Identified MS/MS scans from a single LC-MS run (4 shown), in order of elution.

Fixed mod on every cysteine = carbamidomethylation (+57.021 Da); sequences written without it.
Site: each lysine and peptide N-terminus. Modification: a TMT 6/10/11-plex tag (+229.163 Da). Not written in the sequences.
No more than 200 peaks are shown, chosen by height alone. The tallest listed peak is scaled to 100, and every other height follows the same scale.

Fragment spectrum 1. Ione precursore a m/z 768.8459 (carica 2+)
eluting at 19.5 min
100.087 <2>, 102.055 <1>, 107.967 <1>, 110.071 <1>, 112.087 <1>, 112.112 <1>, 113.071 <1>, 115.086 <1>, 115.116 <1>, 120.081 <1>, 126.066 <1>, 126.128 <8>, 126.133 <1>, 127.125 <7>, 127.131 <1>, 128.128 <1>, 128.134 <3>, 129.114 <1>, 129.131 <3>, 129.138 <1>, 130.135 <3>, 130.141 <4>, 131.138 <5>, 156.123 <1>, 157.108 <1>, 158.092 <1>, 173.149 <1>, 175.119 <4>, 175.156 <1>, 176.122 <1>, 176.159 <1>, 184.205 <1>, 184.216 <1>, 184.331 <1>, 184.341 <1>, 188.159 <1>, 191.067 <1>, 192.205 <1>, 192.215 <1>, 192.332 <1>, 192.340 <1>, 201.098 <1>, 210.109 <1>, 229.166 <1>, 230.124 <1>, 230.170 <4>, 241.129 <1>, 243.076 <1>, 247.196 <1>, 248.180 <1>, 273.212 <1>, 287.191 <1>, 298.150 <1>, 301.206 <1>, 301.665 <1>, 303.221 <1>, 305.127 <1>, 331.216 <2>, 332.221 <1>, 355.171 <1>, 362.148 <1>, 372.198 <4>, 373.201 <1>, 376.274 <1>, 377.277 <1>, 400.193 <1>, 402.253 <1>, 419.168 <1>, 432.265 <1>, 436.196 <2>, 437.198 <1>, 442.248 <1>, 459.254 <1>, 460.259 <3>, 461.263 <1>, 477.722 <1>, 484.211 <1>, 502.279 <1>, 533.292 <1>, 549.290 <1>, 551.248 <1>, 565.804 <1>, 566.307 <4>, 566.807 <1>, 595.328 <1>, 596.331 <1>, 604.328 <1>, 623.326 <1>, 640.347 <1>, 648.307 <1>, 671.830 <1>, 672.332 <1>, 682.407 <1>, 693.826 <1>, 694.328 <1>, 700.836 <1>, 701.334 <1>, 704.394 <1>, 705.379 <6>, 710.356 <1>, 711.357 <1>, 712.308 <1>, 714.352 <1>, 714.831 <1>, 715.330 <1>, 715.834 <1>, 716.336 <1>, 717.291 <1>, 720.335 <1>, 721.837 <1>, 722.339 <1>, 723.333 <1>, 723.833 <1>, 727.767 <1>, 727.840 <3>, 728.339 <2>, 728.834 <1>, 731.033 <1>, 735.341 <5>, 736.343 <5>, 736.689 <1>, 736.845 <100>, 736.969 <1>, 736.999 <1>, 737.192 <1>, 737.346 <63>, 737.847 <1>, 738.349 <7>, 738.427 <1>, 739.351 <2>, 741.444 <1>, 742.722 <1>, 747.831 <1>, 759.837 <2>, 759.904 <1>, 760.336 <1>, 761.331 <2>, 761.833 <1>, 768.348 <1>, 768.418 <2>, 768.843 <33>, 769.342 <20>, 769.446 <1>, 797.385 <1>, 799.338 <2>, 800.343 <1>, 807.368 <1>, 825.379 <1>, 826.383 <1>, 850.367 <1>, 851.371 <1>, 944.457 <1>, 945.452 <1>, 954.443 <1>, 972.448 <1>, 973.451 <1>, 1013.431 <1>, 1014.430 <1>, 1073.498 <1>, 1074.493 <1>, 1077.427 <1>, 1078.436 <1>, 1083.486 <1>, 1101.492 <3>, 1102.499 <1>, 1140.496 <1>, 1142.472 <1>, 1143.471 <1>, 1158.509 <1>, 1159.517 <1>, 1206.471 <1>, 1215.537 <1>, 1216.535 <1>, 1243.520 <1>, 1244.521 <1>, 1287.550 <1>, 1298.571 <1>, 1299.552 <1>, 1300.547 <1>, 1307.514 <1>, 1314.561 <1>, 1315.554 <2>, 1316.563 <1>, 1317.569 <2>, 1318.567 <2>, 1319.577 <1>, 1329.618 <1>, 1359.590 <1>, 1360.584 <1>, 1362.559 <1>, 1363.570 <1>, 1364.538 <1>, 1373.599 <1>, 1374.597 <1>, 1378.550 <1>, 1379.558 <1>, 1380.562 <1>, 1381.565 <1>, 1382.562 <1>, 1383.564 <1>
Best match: TEYDSFEGGM(ox)R
Match probability: 90%
Precursor error: +0.5 ppm | Matched intensity: 63%
Peak annotations: 102.055 immonium E | 112.087 immonium R-NH3 | 120.081 immonium F | 126.128 reporter | 126.133 reporter | 127.125 reporter | 127.131 reporter | 128.128 reporter | 128.134 reporter | 129.114 immonium R | 129.131 reporter | 129.138 reporter | 130.135 reporter | 130.141 reporter | 131.138 reporter | 157.108 y1-H2O+ | 158.092 y1-NH3+ | 175.119 y1+ | 176.122 y1+ iso1 | 230.170 cleaved tag | 303.221 a1+ | 305.127 y2-NH3+ | 331.216 b1+ | 332.221 b1+ iso1 | 362.148 y3-NH3+ | 372.198 y4-CH4SO+ | 373.201 y4-CH4SO+ iso1 | 419.168 y4-NH3+ | 432.265 a2+ | 436.196 y4+ | 437.198 y4+ iso1 | 442.248 b2-H2O+ | 460.259 b2+ | 461.263 b2+ iso1 | 595.328 a3+ | 596.331 a3+ iso1 | 623.326 b3+ | 648.307 y6-CH4SO+ | 712.308 y6+ | 720.335 b4-H2O+ | 735.341 y7-CH4SO+ | 736.343 y7-CH4SO+ iso1 | 736.845 precursor-CH4SO++ | 759.837 precursor-H2O++ | 760.336 precursor-H2O++ iso1 | 768.843 precursor++ | 769.342 precursor++ iso1 | 797.385 a5+ | 799.338 y7+ | 800.343 y7+ iso1 | 807.368 b5-H2O+ | 825.379 b5+ | 826.383 b5+ iso1 | 850.367 y8-CH4SO+ | 851.371 y8-CH4SO+ iso1 | 944.457 a6+ | 945.452 a6+ iso1 | 954.443 b6-H2O+ | 972.448 b6+ | 973.451 b6+ iso1 | 1013.431 y9-CH4SO+ | 1014.430 y9-CH4SO+ iso1 | 1073.498 a7+ | 1074.493 a7+ iso1 | 1077.427 y9+ | 1078.436 y9+ iso1 | 1083.486 b7-H2O+ | 1101.492 b7+ | 1102.499 b7+ iso1 | 1140.496 b8-H2O+ | 1142.472 y10-CH4SO+ | 1143.471 y10-CH4SO+ iso1 | 1158.509 b8+ | 1159.517 b8+ iso1 | 1206.471 y10+ | 1215.537 b9+ | 1216.535 b9+ iso1 | 1298.571 b10-CH4SO+ | 1362.559 b10+ | 1363.570 b10+ iso1

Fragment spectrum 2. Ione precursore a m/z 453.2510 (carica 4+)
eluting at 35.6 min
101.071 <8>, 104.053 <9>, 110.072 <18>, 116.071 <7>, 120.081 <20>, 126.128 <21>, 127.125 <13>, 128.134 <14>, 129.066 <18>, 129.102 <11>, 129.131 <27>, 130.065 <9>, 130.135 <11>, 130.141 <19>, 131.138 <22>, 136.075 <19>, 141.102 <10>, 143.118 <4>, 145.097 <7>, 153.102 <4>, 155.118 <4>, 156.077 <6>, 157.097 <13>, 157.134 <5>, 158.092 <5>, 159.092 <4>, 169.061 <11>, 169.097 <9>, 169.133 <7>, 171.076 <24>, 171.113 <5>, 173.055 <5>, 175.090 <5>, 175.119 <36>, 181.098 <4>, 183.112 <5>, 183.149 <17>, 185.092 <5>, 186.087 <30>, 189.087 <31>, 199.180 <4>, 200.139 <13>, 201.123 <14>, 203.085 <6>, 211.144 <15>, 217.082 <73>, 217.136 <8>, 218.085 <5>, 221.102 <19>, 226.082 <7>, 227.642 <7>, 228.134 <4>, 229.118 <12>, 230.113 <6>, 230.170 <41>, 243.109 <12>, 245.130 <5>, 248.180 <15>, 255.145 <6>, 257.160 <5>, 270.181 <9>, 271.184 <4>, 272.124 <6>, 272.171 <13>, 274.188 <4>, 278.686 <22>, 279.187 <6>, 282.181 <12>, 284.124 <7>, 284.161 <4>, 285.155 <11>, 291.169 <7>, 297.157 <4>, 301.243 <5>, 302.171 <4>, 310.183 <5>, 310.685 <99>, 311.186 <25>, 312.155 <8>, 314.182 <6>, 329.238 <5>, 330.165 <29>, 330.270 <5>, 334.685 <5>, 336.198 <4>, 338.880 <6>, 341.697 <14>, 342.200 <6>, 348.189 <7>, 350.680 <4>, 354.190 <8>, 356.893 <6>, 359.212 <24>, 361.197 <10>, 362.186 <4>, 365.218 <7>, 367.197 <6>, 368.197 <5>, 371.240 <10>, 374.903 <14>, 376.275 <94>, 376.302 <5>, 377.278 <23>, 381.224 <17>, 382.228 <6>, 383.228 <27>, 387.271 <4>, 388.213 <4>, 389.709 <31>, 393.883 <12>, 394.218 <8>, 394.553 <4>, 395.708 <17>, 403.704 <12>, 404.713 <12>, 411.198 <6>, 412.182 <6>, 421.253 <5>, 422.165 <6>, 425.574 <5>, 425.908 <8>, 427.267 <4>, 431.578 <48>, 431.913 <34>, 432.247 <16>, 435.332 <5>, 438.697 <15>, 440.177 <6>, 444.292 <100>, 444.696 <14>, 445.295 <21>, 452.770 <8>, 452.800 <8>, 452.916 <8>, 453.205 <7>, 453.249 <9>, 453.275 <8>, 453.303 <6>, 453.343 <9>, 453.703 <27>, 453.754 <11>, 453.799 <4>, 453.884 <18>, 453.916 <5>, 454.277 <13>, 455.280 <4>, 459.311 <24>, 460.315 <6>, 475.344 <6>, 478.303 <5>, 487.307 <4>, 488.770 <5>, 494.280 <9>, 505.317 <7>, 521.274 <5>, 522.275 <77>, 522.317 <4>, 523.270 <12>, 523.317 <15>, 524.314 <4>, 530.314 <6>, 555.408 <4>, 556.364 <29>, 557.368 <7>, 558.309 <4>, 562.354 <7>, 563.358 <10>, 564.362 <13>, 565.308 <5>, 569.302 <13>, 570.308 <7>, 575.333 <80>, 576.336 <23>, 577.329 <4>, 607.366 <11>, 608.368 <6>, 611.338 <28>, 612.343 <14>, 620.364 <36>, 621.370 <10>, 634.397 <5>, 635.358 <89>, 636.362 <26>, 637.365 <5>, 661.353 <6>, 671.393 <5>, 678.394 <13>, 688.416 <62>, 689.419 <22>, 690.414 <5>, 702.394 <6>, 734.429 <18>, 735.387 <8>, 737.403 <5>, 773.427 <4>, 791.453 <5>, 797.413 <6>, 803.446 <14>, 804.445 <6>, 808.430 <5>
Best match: EYLVGQGVDPM(ox)K
Match probability: 99%
Precursor error: +0.0 ppm | Matched intensity: 34%
Peak annotations: 101.071 immonium Q | 104.053 immonium M | 126.128 reporter | 127.125 reporter | 128.134 reporter | 129.131 reporter | 130.135 reporter | 130.141 reporter | 131.138 reporter | 136.075 immonium Y | 230.170 cleaved tag | 243.109 internal GQG | 270.181 internal LVG | 272.124 internal GVD | 278.686 y3-CH4SO++ | 279.187 y3-CH4SO++ iso1 | 285.155 internal VGQ | 302.171 y3-NH3++ | 310.685 y3++ | 311.186 y3++ iso1 | 312.155 internal VDP | 359.212 b1+ | 376.275 y1+ | 377.278 y1+ iso1 | 453.249 precursor++++ | 459.311 y2-CH4SO+ | 460.315 y2-CH4SO+ iso1 | 494.280 a2+ | 522.275 b2+ | 556.364 y3-CH4SO+ | 557.368 y3-CH4SO+ iso1 | 607.366 a3+ | 608.368 a3+ iso1 | 620.364 y3+ | 621.370 y3+ iso1 | 635.358 b3+ | 636.362 b3+ iso1 | 637.365 b3+ iso2 | 671.393 y4-CH4SO+ | 734.429 b4+ | 735.387 y4+ | 791.453 b5+

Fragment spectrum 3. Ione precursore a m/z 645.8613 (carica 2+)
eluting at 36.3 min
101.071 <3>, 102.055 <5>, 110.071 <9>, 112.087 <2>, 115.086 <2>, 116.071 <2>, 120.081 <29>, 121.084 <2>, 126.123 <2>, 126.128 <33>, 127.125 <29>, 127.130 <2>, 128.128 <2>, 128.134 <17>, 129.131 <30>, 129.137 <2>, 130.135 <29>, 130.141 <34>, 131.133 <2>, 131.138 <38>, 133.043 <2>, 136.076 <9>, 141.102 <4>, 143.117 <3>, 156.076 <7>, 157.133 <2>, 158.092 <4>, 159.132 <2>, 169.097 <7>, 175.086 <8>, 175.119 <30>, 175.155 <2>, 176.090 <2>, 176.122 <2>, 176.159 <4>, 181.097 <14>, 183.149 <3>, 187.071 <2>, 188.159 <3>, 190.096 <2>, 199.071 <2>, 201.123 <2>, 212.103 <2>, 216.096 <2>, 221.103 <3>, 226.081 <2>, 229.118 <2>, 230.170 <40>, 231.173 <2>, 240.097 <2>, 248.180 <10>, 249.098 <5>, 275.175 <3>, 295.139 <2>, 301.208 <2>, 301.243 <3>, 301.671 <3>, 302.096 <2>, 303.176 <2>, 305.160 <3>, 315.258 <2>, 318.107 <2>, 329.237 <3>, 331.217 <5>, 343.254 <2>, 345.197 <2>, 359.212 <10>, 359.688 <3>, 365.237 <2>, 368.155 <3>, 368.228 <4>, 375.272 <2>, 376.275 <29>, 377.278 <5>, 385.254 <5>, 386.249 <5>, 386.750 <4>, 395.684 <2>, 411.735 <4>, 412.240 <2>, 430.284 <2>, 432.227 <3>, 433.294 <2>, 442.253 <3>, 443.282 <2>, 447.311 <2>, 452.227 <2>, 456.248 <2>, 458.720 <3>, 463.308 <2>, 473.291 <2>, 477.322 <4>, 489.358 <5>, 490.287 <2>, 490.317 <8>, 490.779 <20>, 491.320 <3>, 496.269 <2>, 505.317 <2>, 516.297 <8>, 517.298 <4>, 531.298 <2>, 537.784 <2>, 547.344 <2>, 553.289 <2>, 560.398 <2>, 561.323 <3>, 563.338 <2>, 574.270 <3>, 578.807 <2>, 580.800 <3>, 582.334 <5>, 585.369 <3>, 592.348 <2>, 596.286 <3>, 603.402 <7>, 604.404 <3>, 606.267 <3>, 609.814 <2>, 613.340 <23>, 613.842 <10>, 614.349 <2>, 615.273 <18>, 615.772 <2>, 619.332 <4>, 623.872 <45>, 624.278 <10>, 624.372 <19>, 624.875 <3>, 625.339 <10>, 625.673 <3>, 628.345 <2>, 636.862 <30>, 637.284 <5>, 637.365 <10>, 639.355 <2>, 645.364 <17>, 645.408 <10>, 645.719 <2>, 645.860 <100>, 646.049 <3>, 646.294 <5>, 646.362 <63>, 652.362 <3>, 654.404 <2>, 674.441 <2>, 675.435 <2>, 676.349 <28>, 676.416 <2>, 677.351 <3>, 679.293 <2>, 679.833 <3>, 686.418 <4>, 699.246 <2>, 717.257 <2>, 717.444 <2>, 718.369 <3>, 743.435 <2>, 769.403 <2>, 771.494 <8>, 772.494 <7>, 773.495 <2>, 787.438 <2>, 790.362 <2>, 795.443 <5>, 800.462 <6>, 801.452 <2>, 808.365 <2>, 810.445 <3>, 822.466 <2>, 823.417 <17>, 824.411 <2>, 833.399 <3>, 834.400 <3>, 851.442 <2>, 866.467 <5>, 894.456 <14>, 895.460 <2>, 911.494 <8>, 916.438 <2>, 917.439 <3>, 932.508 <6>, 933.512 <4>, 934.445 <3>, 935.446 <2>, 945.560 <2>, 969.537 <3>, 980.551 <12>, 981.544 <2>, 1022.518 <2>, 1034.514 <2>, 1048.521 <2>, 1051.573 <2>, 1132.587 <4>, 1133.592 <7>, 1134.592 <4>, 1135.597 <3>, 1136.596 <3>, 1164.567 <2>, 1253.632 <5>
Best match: EHGVLGFFR
Match probability: 99%
Precursor error: -0.2 ppm | Matched intensity: 45%
Peak annotations: 102.055 immonium E | 110.071 immonium H | 112.087 immonium R-NH3 | 120.081 immonium F | 121.084 immonium F iso1 | 126.123 reporter | 126.128 reporter | 127.125 reporter | 127.130 reporter | 128.128 reporter | 128.134 reporter | 129.131 reporter | 129.137 reporter | 130.135 reporter | 130.141 reporter | 131.133 reporter | 131.138 reporter | 158.092 y1-NH3+ | 175.119 y1+ | 176.122 y1+ iso1 | 230.170 cleaved tag | 231.173 cleaved tag iso1 | 305.160 y2-NH3+ | 331.217 a1+ | 359.212 b1+ | 411.735 b6++ | 412.240 b6++ iso1 | 452.227 y3-NH3+ | 496.269 b2+ | 553.289 b3+ | 636.862 precursor-H2O++ | 637.365 precursor-H2O++ iso1 | 639.355 y5+ | 645.860 precursor++ | 646.362 precursor++ iso1 | 652.362 b4+ | 795.443 y7+ | 822.466 b6+ | 932.508 y8+ | 933.512 y8+ iso1 | 969.537 b7+

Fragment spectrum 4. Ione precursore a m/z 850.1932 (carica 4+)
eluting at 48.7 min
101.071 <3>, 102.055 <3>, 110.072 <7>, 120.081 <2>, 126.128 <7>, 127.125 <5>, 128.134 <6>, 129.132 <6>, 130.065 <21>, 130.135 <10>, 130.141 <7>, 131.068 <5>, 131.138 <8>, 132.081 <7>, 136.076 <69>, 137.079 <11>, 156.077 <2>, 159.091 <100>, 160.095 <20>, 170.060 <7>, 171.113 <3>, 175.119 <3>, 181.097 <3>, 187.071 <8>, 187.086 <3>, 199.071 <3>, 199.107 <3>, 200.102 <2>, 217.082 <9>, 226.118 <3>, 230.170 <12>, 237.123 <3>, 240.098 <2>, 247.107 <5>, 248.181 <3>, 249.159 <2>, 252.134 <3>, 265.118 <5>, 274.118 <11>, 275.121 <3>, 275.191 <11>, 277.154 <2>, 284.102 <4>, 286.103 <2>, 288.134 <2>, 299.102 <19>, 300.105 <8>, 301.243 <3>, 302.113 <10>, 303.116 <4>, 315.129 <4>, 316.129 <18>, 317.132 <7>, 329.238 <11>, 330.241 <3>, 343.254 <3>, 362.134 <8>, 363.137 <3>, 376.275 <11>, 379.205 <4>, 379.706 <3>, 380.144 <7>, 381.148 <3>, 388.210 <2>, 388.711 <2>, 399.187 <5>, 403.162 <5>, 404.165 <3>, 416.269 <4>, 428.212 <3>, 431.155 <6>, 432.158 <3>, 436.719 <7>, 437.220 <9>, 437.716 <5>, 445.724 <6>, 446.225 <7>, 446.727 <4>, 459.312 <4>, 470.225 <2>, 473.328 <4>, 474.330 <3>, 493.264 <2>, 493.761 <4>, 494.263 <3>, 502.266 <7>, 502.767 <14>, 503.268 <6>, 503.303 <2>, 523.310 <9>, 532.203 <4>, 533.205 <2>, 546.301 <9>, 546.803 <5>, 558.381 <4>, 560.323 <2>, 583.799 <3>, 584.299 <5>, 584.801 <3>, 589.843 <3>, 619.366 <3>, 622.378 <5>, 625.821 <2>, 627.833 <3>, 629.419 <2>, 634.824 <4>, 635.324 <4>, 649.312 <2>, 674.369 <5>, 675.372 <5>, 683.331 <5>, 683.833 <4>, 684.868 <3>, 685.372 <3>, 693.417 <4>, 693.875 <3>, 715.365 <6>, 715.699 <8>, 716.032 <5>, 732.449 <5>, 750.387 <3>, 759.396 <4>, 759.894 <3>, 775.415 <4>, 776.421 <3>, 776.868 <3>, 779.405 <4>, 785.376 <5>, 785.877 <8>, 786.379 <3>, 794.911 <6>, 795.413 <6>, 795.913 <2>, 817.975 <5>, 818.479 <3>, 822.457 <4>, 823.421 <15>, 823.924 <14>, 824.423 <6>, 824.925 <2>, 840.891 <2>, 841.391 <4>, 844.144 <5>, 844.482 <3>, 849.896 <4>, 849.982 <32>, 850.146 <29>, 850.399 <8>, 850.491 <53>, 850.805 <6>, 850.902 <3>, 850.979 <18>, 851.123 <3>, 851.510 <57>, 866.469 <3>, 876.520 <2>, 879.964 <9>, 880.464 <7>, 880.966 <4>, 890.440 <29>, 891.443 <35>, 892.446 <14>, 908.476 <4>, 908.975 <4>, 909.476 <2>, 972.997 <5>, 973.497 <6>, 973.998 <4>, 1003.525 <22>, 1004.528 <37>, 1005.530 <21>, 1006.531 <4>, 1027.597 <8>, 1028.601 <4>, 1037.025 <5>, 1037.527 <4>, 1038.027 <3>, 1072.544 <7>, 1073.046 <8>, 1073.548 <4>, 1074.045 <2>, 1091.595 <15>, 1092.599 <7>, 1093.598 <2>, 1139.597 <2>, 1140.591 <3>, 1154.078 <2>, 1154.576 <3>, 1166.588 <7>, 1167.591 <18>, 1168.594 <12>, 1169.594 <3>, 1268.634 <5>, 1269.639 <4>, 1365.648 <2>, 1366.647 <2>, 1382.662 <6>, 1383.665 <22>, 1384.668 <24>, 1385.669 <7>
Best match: VFVGMLHGGTGTMAGLGEQAYPTAEAVM(ox)K
Match probability: 99%
Precursor error: +4.4 ppm | Matched intensity: 30%
Peak annotations: 101.071 immonium Q | 102.055 immonium E | 110.072 immonium H | 120.081 immonium F | 126.128 reporter | 127.125 reporter | 128.134 reporter | 129.132 reporter | 130.135 reporter | 130.141 reporter | 131.138 reporter | 136.076 immonium Y | 137.079 immonium Y iso1 | 230.170 cleaved tag | 301.243 a1+ | 315.129 internal GEQ | 329.238 b1+ | 330.241 b1+ iso1 | 376.275 y1+ | 399.187 internal PTAE | 428.212 internal LGEQ | 459.312 y2-CH4SO+ | 470.225 internal PTAEA | 523.310 y2+ | 546.301 y8++ | 546.803 y8++ iso1 | 558.381 y3-CH4SO+ | 622.378 y3+ | 627.833 y9++ | 629.419 y4-CH4SO+ | 684.868 b12-H2O++ | 685.372 b12-H2O++ iso1 | 693.417 y4+ | 693.875 b12++ | 750.387 b13-H2O++ | 759.396 b13++ | 759.894 b13++ iso1 | 794.911 b14++ | 795.413 b14++ iso1 | 795.913 b14++ iso2 | 822.457 y5+ | 823.421 b15++ | 823.924 b15++ iso1 | 824.423 b15++ iso2 | 824.925 b15++ iso3 | 876.520 b6+ | 879.964 b16++ | 880.464 b16++ iso1 | 880.966 b16++ iso2 | 908.476 b17++ | 908.975 b17++ iso1 | 909.476 b17++ iso2 | 972.997 b18++ | 973.497 b18++ iso1 | 973.998 b18++ iso2 | 1027.597 y8-CH4SO+ | 1028.601 y8-CH4SO+ iso1 | 1037.025 b19++ | 1037.527 b19++ iso1 | 1038.027 b19++ iso2 | 1072.544 b20++ | 1073.046 b20++ iso1 | 1073.548 b20++ iso2 | 1074.045 b20++ iso3 | 1091.595 y8+ | 1092.599 y8+ iso1 | 1093.598 y8+ iso2 | 1154.078 b21++ | 1154.576 b21++ iso1 | 1383.665 y25++

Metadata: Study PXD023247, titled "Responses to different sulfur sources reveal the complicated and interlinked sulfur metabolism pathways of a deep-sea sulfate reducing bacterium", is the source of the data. The biological material was derived from Oceanidesulfovibrio marinus. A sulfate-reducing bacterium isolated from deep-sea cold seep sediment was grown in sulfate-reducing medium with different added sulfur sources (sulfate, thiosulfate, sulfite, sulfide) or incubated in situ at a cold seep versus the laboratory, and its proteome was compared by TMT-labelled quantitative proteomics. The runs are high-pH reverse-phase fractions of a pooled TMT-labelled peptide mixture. Sample conditions: run type: fraction series; strain: CS1; material: cells. Cleaved with trypsin. Mass spectrometer Q Exactive Plus, fragmentation HCD.